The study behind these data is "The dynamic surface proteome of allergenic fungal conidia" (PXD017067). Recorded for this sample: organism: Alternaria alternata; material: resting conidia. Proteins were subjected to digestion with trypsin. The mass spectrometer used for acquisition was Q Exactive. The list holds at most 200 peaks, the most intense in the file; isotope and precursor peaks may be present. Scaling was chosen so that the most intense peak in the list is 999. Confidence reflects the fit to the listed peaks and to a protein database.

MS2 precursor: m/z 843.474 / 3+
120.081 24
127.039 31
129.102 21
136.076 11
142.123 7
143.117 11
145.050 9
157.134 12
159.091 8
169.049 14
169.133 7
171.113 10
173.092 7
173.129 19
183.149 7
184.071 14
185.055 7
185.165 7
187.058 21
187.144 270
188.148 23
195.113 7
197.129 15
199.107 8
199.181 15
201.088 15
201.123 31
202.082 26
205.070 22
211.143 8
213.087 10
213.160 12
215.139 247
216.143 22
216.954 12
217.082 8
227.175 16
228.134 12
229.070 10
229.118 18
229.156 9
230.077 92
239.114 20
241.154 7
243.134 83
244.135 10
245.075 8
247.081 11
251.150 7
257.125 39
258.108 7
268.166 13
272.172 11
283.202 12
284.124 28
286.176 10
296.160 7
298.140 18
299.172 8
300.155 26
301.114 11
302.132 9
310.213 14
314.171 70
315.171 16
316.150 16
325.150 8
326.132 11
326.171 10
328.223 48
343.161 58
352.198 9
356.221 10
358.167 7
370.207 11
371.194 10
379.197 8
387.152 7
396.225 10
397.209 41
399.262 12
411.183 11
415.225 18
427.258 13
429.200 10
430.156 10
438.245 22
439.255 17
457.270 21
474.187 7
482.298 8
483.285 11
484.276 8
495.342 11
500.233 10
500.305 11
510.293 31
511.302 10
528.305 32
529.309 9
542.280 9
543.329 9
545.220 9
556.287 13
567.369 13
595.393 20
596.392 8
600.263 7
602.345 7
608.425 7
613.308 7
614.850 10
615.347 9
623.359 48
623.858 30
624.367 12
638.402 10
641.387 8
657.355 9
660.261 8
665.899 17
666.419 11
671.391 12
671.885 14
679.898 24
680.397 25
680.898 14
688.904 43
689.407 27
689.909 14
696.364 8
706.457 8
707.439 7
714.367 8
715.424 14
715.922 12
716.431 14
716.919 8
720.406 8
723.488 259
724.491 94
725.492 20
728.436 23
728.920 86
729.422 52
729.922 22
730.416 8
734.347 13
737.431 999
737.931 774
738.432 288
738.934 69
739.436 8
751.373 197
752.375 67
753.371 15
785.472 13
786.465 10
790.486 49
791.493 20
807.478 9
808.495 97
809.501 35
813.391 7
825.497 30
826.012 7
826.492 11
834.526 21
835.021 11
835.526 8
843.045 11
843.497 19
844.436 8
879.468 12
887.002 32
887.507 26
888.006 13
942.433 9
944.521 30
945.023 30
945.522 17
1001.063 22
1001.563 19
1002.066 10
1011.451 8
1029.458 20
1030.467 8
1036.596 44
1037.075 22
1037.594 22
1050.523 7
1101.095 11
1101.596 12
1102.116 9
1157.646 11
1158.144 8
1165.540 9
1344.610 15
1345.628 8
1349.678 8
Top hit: TLLEAIDAIDPPSRPTDKPLRLP
Conf.: 0.99
Not ruled out: none
Modifications: none
Theoretical neutral mass: 2527.4010 Da
Intensity explained: 67%
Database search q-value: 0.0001
Measured neutral mass: 2527.400 Da
Peptide ends: one end was not made by the enzyme
Peak assignments: internal PT-CO at 171.113, internal EA-CO at 173.092, a2 at 187.144, a2 13C at 188.148, internal PP at 195.113, b2-H2O at 197.129, internal PT at 199.107, internal LL-CO at 199.181, internal EA at 201.088, internal ID-CO at 201.123, y2-H2O at 211.143, internal DP at 213.087, b2 at 215.139, b2 13C at 216.143, internal TD at 217.082, internal LL at 227.175, internal ID at 229.118, y2 at 229.156, internal LE at 243.134, internal LE 13C at 244.135, internal LEA-H2O at 296.160, internal AID at 300.155, b3-H2O at 310.213, internal LEA at 314.171, internal LEA 13C at 315.171, internal IDP at 326.171, b3 at 328.223, internal AIDA at 371.194, internal AIDP at 397.209, internal LLEA at 427.258, internal EAID at 429.200, internal PPSR at 438.245, b4-H2O at 439.255, b4 at 457.270, internal KPLR at 495.342, a5 at 500.305, b5-H2O at 510.293, b5 at 528.305, b5 13C at 529.309, y5 at 595.393, y5 13C at 596.392, b6 at 641.387, y12-H2O(2+) at 679.898, y12-NH3(2+) at 680.397, y12-NH3(2+) 13C at 680.898, y12(2+) at 688.904, y12(2+) 13C at 689.407, y12(2+) 13C2 at 689.909, y6-NH3 at 706.457, y6 at 723.488, y6 13C at 724.491, y6 13C2 at 725.492, y13-H2O(2+) at 728.436, y13-NH3(2+) at 728.920, y13-NH3(2+) 13C at 729.422, y13-NH3(2+) 13C2 at 729.922, y13(2+) at 737.431, y13(2+) 13C at 737.931, y13(2+) 13C2 at 738.432, y13(2+) 13C3 at 738.934, y16(2+) at 887.002, y16(2+) 13C at 887.507, y16(2+) 13C2 at 888.006, y17(2+) at 944.521, y17(2+) 13C at 945.023, y17(2+) 13C2 at 945.522, y18(2+) at 1001.063, y18(2+) 13C at 1001.563, y18(2+) 13C2 at 1002.066, y20(2+) at 1101.095, y20(2+) 13C at 1101.596, y21(2+) at 1157.646, y21(2+) 13C at 1158.144